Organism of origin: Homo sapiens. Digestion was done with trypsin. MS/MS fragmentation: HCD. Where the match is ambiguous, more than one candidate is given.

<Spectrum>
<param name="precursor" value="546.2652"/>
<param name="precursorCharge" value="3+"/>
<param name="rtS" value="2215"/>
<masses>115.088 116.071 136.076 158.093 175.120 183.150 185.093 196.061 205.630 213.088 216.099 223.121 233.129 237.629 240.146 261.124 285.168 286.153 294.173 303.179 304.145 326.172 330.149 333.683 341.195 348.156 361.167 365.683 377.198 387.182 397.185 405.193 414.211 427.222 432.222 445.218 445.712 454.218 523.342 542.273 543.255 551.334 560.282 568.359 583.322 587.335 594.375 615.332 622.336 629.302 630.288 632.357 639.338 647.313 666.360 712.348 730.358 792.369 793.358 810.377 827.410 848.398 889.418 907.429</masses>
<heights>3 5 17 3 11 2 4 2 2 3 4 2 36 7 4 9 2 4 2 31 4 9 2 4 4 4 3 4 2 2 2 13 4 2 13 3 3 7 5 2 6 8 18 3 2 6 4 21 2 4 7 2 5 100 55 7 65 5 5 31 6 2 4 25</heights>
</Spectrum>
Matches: {"M[Oxidation]RTPLDPYSQEQR": "99%"}
PTMs: oxidation on M1
Calculated mass: 1635.7675 Da
Precursor mass error: +3.8 ppm
Explained intensity: 90%
From protein: Engulfment and cell motility protein 3 (ELMO3, Q96BJ8)
Protein's organism: Homo sapiens
Order taken from the database: M1-R2, P4-L5
Ion assignments: {"647.313": "y5", "730.358": "b6", "666.360": "b6-CH4SO", "233.129": "internal PY-CO", "810.377": "y6", "303.179": "y2", "907.429": "y7", "615.332": "b5", "560.282": "y4", "136.076": "immonium Y", "432.222": "y3", "405.193": "b3", "175.120": "y1", "261.124": "internal PY", "326.172": "internal PLD", "551.334": "b5-CH4SO", "454.218": "y7²⁺", "712.348": "b6-H2O", "630.288": "y5-NH3", "587.335": "a5", "543.255": "y4-NH3", "827.410": "b7", "792.369": "y6-H2O", "793.358": "y6-NH3", "629.302": "y5-H2O", "348.156": "internal PYS", "304.145": "b2", "341.195": "b3-CH4SO", "414.211": "b7²⁺", "286.153": "y2-NH3", "216.099": "internal SQ", "889.418": "y7-H2O", "240.146": "b2-CH4SO", "365.683": "b6²⁺", "185.093": "internal DP-CO", "445.218": "y7-H2O²⁺", "213.088": "internal DP", "158.093": "y1-NH3", "542.273": "y4-H2O", "387.182": "b3-H2O", "427.222": "internal TPLD", "330.149": "internal PYS-H2O", "285.168": "y2-H2O", "377.198": "a3"}